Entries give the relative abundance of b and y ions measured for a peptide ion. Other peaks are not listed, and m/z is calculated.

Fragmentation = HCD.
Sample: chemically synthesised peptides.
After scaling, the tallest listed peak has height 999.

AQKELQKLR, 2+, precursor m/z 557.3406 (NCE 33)
"175.119","500" (y1+); "200.103","358" (b2+); "288.203","93" (y2+)
"416.298","134" (y3+); "457.241","113" (b4+); "457.793","580" (y7++)
"521.822","119" (y8++); "544.357","220" (y4+); "657.441","499" (y5+)
"786.483","825" (y6+); "914.578","999" (y7+); "939.562","47" (b8+)

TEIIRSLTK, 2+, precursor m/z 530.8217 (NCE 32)
"147.113","426" (y1+); "231.098","999" (b2+); "248.160","341" (y2+)
"307.187","4" (b5++); "344.182","161" (b3+); "350.703","22" (b6++)
"359.235","13" (y6++); "361.245","19" (y3+); "415.777","449" (y7++)
"448.277","67" (y4+); "457.266","15" (b4+); "457.769","19" (b8++)
"480.298","249" (y8++); "604.378","210" (y5+); "613.367","64" (b5+)
"700.399","110" (b6+); "717.462","443" (y6+); "813.483","334" (b7+)
"830.546","729" (y7+); "914.531","246" (b8+); "959.588","67" (y8+)

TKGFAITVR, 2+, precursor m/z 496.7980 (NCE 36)
"175.119","94" (y1+); "230.150","92" (b2+); "274.187","14" (y2+)
"287.171","20" (b3+); "375.235","44" (y3+); "446.274","64" (y8++)
"488.319","61" (y4+); "559.356","153" (y5+); "618.361","3" (b6+)
"706.425","129" (y6+); "719.409","24" (b7+); "763.446","999" (y7+)
"891.541","13" (y8+)

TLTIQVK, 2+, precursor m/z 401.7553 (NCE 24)
"215.139","259" (b2+); "244.166","1" (y4++); "246.181","41" (y2+)
"294.689","10" (y5++); "316.187","20" (b3+); "351.231","21" (y6++)
"374.240","68" (y3+); "429.271","1" (b4+); "487.324","91" (y4+)
"557.329","1" (b5+); "588.372","999" (y5+); "656.398","2" (b6+)
"701.456","46" (y6+)

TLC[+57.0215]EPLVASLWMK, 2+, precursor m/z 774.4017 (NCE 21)
"147.113","160" (y1+); "215.139","189" (b2+); "375.170","117" (b3+)
"464.233","98" (y3+); "504.212","329" (b4+); "522.799","69" (y9++)
"664.349","144" (y5+); "667.336","999" (y11++); "735.386","256" (y6+)
"813.417","139" (b7+); "947.538","83" (y8+); "1044.591","878" (y9+)
"1173.634","335" (y10+); "1333.664","297" (y11+)

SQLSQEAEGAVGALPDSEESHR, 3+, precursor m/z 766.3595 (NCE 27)
"175.119","32" (y1+); "216.098","227" (b2+); "312.178","37" (y2+)
"329.151","37" (y5++); "329.182","74" (b3+); "372.667","23" (y6++)
"399.210","43" (y3+); "416.214","61" (b4+); "430.181","9" (y7++)
"478.707","550" (y8++); "528.253","36" (y4+); "535.249","102" (y9++)
"544.273","32" (b5+); "570.768","40" (y10++); "599.278","89" (y11++)
"648.813","65" (y12++); "657.295","49" (y5+); "684.331","29" (y13++)
"712.842","103" (y14++); "744.327","122" (y6+); "777.363","102" (y15++)
"812.882","170" (y16++); "859.354","47" (y7+); "873.395","28" (b8+)
"877.403","187" (y17++); "930.416","20" (b9+); "941.432","135" (y18++)
"956.407","999" (y8+); "984.948","357" (y19++); "1001.453","65" (b10+)
"1041.490","27" (y20++); "1069.491","112" (y9+); "1100.522","22" (b11+)
"1140.528","54" (y10+); "1157.543","30" (b12+); "1197.549","190" (y11+)
"1228.580","56" (b13+); "1296.618","47" (y12+); "1341.664","15" (b14+)
"1367.655","10" (y13+); "1424.676","24" (y14+); "1553.719","7" (y15+)
"1553.744","7" (b16+)

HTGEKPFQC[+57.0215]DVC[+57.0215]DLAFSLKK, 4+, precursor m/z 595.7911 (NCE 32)
"147.113","244" (y1+); "159.113","46" (y4+++); "239.114","195" (b2+)
"275.208","172" (y2+); "311.700","118" (y5++); "347.218","182" (y6++)
"388.292","66" (y3+); "403.760","78" (y7++); "425.178","67" (b4+)
"433.864","41" (b11+++); "463.230","41" (b8++); "475.324","384" (y4+)
"541.289","85" (y9++); "543.245","57" (b9++); "553.273","106" (b5+)
"600.759","767" (b10++); "622.392","857" (y5+); "650.293","672" (b11++)
"693.429","999" (y6+); "714.683","57" (y18+++); "728.352","45" (y12++)
"730.308","79" (b12++); "748.366","167" (y19+++); "787.822","763" (b13++)
"806.513","137" (y7+); "921.540","171" (y8+); "1081.571","101" (y9+)

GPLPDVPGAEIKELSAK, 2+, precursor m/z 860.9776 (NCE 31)
"147.113","38" (y1+); "155.081","253" (b2+); "218.150","21" (y2+)
"268.166","121" (b3+); "305.182","47" (y3+); "365.218","12" (b4+)
"418.266","28" (y4+); "480.245","55" (b5+); "547.309","44" (y5+)
"571.824","242" (y11++); "579.314","192" (b6+); "621.359","145" (y12++)
"675.404","45" (y6+); "727.398","906" (y14++); "783.940","27" (y15++)
"788.488","36" (y7+); "917.530","30" (y8+); "933.468","7" (b10+)
"1045.589","66" (y10+); "1142.642","999" (y11+); "1241.710","75" (y12+)
"1356.737","50" (y13+); "1453.790","257" (y14+); "1566.874","31" (y15+)

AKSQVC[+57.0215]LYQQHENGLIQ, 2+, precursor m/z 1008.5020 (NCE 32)
"147.076","232" (y1+); "200.139","403" (b2+); "260.160","471" (y2+)
"415.230","226" (b4+); "514.298","230" (b5+); "674.329","184" (b6+)
"810.410","196" (y7+); "822.383","708" (b14++); "865.420","798" (y14++)
"878.925","999" (b15++); "935.467","754" (b16++); "950.476","280" (b8+)
"1229.591","214" (y10+); "1342.675","182" (y11+); "1502.706","193" (y12+)

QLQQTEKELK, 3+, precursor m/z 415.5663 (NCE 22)
"147.113","172" (y1+); "242.150","135" (b2+); "259.171","71" (y4++)
"260.197","546" (y2+); "323.692","52" (y5++); "370.208","51" (b3+)
"374.216","544" (y6++); "389.239","50" (y3+); "428.730","8" (b7++)
"438.245","999" (y7++); "498.267","10" (b4+); "502.275","788" (y8++)
"517.334","83" (y4+); "549.793","86" (b9++); "558.817","218" (y9++)
"646.377","47" (y5+); "728.357","13" (b6+); "747.425","52" (y6+)
"856.452","5" (b7+); "875.483","21" (y7+); "985.495","4" (b8+)

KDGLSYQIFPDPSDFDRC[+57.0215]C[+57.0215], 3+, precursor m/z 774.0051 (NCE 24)
"179.048","313" (y1+); "396.698","183" (b7++); "414.235","31" (b4+)
"453.240","163" (b8++); "495.180","44" (y3+); "526.774","101" (b9++)
"528.697","588" (y8++); "575.301","52" (b10++); "586.211","33" (y9++)
"610.207","38" (y4+); "632.814","48" (b11++); "634.737","999" (y10++)
"664.330","46" (b6+); "708.271","364" (y11++); "757.276","79" (y5+)
"792.389","315" (b7+); "872.303","77" (y6+); "905.473","658" (b8+)
"959.335","81" (y7+); "1052.541","591" (b9+); "1056.387","406" (y8+)
"1171.414","81" (y9+); "1264.621","141" (b11+); "1268.467","606" (y10+)
"1415.536","74" (y11+)

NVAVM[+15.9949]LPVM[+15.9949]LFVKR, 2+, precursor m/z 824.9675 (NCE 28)
"175.119","191" (y1+); "214.119","399" (b2+); "285.156","448" (b3+)
"384.224","118" (b4+); "531.260","160" (b5+); "644.344","160" (b6+)
"682.893","377" (y11++); "718.412","529" (y12++); "1005.591","999" (y8+)
"1118.675","221" (y9+); "1265.711","370" (y10+); "1364.779","253" (y11+)

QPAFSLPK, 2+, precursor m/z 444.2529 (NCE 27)
"147.113","60" (y1+); "226.119","54" (b2+); "244.166","137" (y2+)
"297.156","22" (b3+); "357.250","20" (y3+); "380.224","999" (y7++)
"591.350","155" (y5+); "662.387","167" (y6+); "759.440","85" (y7+)